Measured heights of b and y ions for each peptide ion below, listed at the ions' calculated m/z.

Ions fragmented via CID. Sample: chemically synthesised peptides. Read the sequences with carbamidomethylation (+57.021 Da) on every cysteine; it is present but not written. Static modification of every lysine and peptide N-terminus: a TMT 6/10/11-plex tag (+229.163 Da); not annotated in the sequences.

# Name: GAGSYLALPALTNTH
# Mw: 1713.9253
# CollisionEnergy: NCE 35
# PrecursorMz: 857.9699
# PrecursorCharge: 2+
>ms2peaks
MZ=257.1244|INT=1.0 "y2"
MZ=358.2288|INT=1.0 "b2"
MZ=371.1674|INT=3.0 "y3"
MZ=472.2150|INT=7.0 "y4"
MZ=502.2823|INT=3.0 "b4"
MZ=585.2991|INT=5.0 "y5"
MZ=656.3362|INT=2.0 "y6"
MZ=665.3456|INT=9.0 "b5"
MZ=753.3890|INT=49.0 "y7"
MZ=778.4297|INT=20.0 "b6"
MZ=866.4730|INT=3.0 "y8"
MZ=937.5101|INT=4.0 "y9"
MZ=962.5508|INT=100.0 "b8"
MZ=1050.5942|INT=2.0 "y10"
MZ=1059.6036|INT=1.0 "b9"
MZ=1130.6407|INT=13.0 "b10"
MZ=1213.6576|INT=1.0 "y11"
MZ=1243.7247|INT=14.0 "b11"
MZ=1300.6896|INT=1.0 "y12"
MZ=1344.7725|INT=7.0 "b12"
MZ=1458.8154|INT=6.0 "b13"
MZ=1559.8630|INT=10.0 "b14"
$$$$

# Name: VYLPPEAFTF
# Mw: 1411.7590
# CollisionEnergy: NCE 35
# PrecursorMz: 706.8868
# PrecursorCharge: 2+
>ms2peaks
MZ=267.1339|INT=16.1 "y2"
MZ=414.2024|INT=9.7 "y3"
MZ=485.2395|INT=3.2 "y4"
MZ=492.3019|INT=9.7 "b2"
MZ=605.3860|INT=100.0 "b3"
MZ=808.3876|INT=74.2 "y7"
MZ=921.4716|INT=9.7 "y8"
MZ=928.5341|INT=25.8 "b6"
MZ=999.5712|INT=45.2 "b7"
MZ=1084.5350|INT=3.2 "y9"
MZ=1146.6396|INT=41.9 "b8"
$$$$

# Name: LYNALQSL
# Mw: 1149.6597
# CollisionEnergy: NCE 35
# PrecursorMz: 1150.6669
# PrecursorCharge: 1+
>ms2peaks
MZ=343.2543|INT=4.0 "b1"
MZ=506.3176|INT=13.0 "b2"
MZ=620.3605|INT=30.0 "b3"
MZ=691.3976|INT=55.0 "b4"
MZ=804.4817|INT=72.0 "b5"
MZ=808.4199|INT=2.0 "y7"
MZ=932.5403|INT=100.0 "b6"
MZ=1019.5723|INT=53.0 "b7"
$$$$

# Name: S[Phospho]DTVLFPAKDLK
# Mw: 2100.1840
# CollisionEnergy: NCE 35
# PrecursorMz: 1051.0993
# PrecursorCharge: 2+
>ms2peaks
MZ=376.2757|INT=27.0 "y1"
MZ=397.1686|INT=4.0 "b1"
MZ=489.3598|INT=58.0 "y2"
MZ=512.1955|INT=9.0 "b2"
MZ=565.3709|INT=5.0 "y6(2+)"
MZ=604.3867|INT=9.0 "y3"
MZ=613.2432|INT=3.0 "b3"
MZ=638.9051|INT=10.0 "y7(2+)"
MZ=695.4471|INT=8.0 "y8(2+)"
MZ=712.3116|INT=5.0 "b4"
MZ=744.9813|INT=7.0 "y9(2+)"
MZ=749.4095|INT=4.0 "b9(2+)"
MZ=795.5052|INT=35.0 "y10(2+)"
MZ=806.9230|INT=8.0 "b10(2+)"
MZ=825.3957|INT=30.0 "b5"
MZ=853.0187|INT=23.0 "y11(2+)"
MZ=863.4651|INT=100.0 "b11(2+)"
MZ=961.6447|INT=15.0 "y4"
MZ=972.4641|INT=63.0 "b6"
MZ=1032.6818|INT=38.0 "y5"
MZ=1069.5168|INT=3.0 "b7"
MZ=1129.7345|INT=95.0 "y6"
MZ=1140.5540|INT=2.0 "b8"
MZ=1276.8030|INT=46.0 "y7"
MZ=1389.8870|INT=29.0 "y8"
MZ=1488.9554|INT=9.0 "y9"
MZ=1497.8119|INT=6.0 "b9"
MZ=1590.0031|INT=27.0 "y10"
MZ=1612.8387|INT=15.0 "b10"
MZ=1705.0300|INT=4.0 "y11"
MZ=1725.9229|INT=9.0 "b11"
$$$$